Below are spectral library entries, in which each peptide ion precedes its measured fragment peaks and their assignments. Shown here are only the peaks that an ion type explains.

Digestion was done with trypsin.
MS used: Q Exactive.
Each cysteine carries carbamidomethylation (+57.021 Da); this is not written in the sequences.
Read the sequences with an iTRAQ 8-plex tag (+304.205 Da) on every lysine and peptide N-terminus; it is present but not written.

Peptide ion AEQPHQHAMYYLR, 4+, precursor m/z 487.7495
101.071 (25)[imm. Q] 102.055 (15)[imm. E] 104.053 (8)[imm. M] 110.071 (100)[imm. H] 112.087 (3)[imm. R-NH3] 136.075 (49)[imm. Y] 158.092 (9)[y1-NH3] 175.119 (34)[y1] 207.124 (7)[internal-PH-CO] 235.119 (25)[internal-PH]
266.124 (10)[internal-HQ] 267.117 (4)[internal-MY-CO] 271.173 (19)[y2-NH3] 288.204 (4)[y2] 295.111 (3)[internal-MY] 305.208 (16)[whole tag] 363.177 (8)[internal-QPH] 376.245 (42)[b1] 378.197 (4)[b7+++] 434.235 (11)[b5++]
451.263 (11)[y3] 477.300 (3)[a2] 498.261 (7)[b6++] 505.288 (19)[b2] 566.787 (7)[b7++] 614.327 (25)[y4] 633.344 (10)[b3] 745.365 (13)[y5] 816.396 (10)[y6] 953.464 (15)[y7]
995.503 (3)[b6] 1081.513 (8)[y8]
P(correct): 0.99

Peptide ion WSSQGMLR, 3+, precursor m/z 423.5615
101.071 (22)[imm. Q] 104.053 (21)[imm. M] 112.087 (25)[imm. R-NH3] 158.092 (26)[y1-NH3] 159.091 (69)[imm. W] 175.119 (100)[y1] 271.176 (17)[y2-NH3] 288.201 (34)[y2] 305.210 (28)[whole tag] 419.245 (8)[y3]
459.232 (5)[y4-NH3] 476.261 (52)[y4] 491.287 (6)[b1] 578.315 (5)[b2] 587.295 (18)[y5-NH3] 604.315 (15)[y5] 691.349 (5)[y6] 778.377 (12)[y7]
P(correct): 0.99

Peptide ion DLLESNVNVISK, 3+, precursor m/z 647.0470
102.055 (16)[imm. E] 173.129 (4)[internal-IS-CO] 186.124 (24)[internal-NV-CO] 201.124 (5)[internal-IS] 202.082 (20)[internal-SN] 214.119 (25)[internal-NV] 305.208 (24)[whole tag] 420.238 (57)[b1] 451.316 (47)[y1] 533.321 (69)[b2]
538.352 (100)[y2] 651.431 (72)[y3] 750.499 (6)[y4] 775.446 (46)[b4] 844.467 (18)[b5-H2O] 862.474 (14)[b5] 864.533 (12)[y5] 958.510 (7)[b6-H2O] 976.523 (52)[b6] 1075.585 (7)[b7]
1189.630 (17)[b8]
P(correct): 0.99

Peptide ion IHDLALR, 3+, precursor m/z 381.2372
110.072 (100)[imm. H] 158.093 (6)[y1-NH3] 175.120 (17)[y1] 359.241 (7)[y3] 418.294 (22)[b1] 472.325 (17)[y4] 587.352 (19)[y5]
P(correct): 0.99